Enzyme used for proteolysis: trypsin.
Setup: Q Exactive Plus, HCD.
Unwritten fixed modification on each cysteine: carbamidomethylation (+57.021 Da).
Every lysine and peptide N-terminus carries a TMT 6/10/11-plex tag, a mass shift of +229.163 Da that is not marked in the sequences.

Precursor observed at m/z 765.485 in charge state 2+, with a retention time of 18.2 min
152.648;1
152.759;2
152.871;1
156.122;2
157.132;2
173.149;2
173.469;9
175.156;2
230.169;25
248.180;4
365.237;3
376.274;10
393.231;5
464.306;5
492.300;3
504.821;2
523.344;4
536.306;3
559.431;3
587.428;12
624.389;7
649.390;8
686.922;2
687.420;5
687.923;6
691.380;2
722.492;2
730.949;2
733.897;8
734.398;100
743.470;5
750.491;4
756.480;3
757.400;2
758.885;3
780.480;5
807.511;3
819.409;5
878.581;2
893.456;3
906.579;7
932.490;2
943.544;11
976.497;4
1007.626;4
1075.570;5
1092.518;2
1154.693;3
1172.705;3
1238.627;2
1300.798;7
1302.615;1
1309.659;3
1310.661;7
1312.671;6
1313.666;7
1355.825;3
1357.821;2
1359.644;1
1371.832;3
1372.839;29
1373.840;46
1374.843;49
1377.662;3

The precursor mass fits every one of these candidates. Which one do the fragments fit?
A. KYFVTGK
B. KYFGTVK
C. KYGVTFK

C

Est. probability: 0.99
What each peak is: intact tag 230.169; y1 376.274; y2 523.344; a1 559.431; b1 587.428; y3 624.389; a2 722.492; b2 750.491; p-H2O++ 756.480; y5 780.480; b3 807.511; a4 878.581; b4 906.579; y6 943.544; b5 1007.626; b6 1154.693